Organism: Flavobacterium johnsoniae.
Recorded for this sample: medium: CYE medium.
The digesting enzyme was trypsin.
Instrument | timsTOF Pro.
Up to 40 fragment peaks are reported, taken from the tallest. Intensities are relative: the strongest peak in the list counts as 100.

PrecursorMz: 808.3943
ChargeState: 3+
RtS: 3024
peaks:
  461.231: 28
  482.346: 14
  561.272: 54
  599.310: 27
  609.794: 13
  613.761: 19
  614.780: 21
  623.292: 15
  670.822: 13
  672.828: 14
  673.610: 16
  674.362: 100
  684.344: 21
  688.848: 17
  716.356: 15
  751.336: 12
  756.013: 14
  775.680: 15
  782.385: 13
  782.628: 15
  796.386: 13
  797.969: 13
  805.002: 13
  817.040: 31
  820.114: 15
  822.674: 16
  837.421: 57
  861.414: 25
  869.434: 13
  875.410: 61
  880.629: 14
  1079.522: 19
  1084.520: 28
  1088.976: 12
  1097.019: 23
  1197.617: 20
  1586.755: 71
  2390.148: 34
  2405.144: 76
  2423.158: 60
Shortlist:
1. IVLRDENDELM[Oxidation]NQYLTNNGR - highly likely, 90%
Calculated monoisotopic mass: 2422.1547 Da; Share of listed intensity explained: 49%; Bonds covered: 7 of 19; Precursor neutral mass: 2422.161 Da; Residues the ladder does not order: I1-R4, D5-E9, N12-Q13, T16-R20
Fragment annotation: 561.27 = y5 | 674.36 = y6 | 837.42 = y7 | 1079.52 = y9 | 482.35 = b4 | 1084.52 = b9 | 1197.62 = b10 | 599.31 = b10(2+) | 672.83 = b11(2+) | 1586.76 = b13 | 875.41 = b14(2+) | 2423.16 = p